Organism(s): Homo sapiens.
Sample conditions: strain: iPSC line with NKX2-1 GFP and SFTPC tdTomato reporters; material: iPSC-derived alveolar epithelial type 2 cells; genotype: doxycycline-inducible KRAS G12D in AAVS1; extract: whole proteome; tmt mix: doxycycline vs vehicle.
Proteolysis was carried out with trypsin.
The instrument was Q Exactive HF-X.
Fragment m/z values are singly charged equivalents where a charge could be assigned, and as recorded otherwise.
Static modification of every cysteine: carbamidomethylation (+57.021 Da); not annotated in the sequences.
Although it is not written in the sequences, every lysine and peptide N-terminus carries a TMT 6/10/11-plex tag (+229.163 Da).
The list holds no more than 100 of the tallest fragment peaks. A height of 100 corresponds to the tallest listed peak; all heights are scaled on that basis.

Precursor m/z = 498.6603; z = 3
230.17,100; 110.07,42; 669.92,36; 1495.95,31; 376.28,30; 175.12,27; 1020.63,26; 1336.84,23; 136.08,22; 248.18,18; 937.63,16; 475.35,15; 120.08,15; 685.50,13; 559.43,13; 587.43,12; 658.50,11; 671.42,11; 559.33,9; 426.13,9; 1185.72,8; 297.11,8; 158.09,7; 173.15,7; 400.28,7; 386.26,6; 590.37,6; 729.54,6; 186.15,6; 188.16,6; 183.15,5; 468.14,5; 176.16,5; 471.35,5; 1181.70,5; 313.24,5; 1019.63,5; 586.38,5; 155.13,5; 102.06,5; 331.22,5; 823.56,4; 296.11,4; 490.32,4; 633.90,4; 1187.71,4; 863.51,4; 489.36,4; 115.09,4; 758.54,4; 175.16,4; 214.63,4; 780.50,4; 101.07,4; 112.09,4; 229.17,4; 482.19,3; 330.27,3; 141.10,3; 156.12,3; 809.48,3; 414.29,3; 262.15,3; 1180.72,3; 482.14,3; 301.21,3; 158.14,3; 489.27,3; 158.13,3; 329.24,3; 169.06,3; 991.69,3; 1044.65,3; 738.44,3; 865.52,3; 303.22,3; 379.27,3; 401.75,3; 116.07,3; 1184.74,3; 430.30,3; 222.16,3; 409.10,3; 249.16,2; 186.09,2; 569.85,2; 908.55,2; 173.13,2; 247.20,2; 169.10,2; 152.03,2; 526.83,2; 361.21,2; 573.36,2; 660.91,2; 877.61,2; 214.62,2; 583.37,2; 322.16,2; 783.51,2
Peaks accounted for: 376.28 -> y1 +K, 475.35 -> y2 +V, 590.37 -> y3 +D, 587.43 -> b1 +K, 379.27 -> b3++ +VA, 1019.63 -> b5 +FD, 559.43 -> a1, 658.50 -> a2, 729.54 -> a3, 120.08 -> immonium F, 230.17 -> whole tag
Top candidate: KVAFDVK
How sure: good, 90%
Modifications: only the fixed ones
Mass error: +0.3 ppm
Share of listed intensity explained: 28%
Bond coverage: 5 of 6
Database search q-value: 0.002
Neutral mass: 1492.959 Da